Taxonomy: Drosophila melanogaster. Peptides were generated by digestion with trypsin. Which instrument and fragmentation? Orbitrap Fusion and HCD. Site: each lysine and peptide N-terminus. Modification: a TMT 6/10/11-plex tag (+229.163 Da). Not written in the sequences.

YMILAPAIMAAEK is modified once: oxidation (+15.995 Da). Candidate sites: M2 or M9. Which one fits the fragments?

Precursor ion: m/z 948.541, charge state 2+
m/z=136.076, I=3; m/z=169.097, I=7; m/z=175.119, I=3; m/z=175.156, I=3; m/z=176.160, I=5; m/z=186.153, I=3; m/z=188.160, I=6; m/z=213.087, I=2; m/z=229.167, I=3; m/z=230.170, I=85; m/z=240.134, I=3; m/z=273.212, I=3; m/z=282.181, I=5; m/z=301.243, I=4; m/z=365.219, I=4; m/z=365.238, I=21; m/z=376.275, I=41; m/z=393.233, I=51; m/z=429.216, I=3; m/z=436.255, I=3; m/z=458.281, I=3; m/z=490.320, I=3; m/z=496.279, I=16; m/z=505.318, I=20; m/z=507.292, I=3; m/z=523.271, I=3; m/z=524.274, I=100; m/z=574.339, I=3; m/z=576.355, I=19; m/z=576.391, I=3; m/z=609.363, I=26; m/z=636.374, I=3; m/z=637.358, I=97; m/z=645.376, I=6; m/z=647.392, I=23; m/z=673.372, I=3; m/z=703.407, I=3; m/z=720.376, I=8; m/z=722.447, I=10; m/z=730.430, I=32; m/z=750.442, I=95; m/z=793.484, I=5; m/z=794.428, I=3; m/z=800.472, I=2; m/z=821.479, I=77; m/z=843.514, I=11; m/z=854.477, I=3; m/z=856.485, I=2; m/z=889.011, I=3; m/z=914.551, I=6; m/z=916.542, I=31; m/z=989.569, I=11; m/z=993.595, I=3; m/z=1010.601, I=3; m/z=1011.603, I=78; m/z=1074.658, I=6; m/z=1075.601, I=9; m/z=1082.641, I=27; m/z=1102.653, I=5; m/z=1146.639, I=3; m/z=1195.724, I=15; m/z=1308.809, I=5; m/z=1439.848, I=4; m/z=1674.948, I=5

Fits M9, not M2: b(2) at 524.274, b(3) at 637.358 and b(4) at 750.442. The site is M9, and the peptide is written YMILAPAIM[+15.9949]AAEK.

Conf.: high
Peak identities:
524.274,b(2)
637.358,b(3)
750.442,b(4)
230.170,whole tag
1011.603,y(8)-64
821.479,b(5)
393.233,b(1)
376.275,y(1)
730.430,y(5)-64
916.542,precursor-64^2
1082.641,y(9)-64
609.363,a(3)
647.392,y(4)
365.238,a(1)
505.318,y(2)
576.355,y(3)
496.279,a(2)
1195.724,y(10)-64
989.569,b(7)
843.514,y(6)-64
722.447,a(4)
1075.601,y(8)
169.097,AP internal
914.551,y(7)-64
1074.658,a(8)
1102.653,b(8)
793.484,a(5)
282.181,LAP internal
1308.809,y(11)-64
1439.848,y(12)-64
136.076,Imm-Y
794.428,y(5)
429.216,PAIM[+15.9949] internal
240.134,APA internal
1146.639,y(9)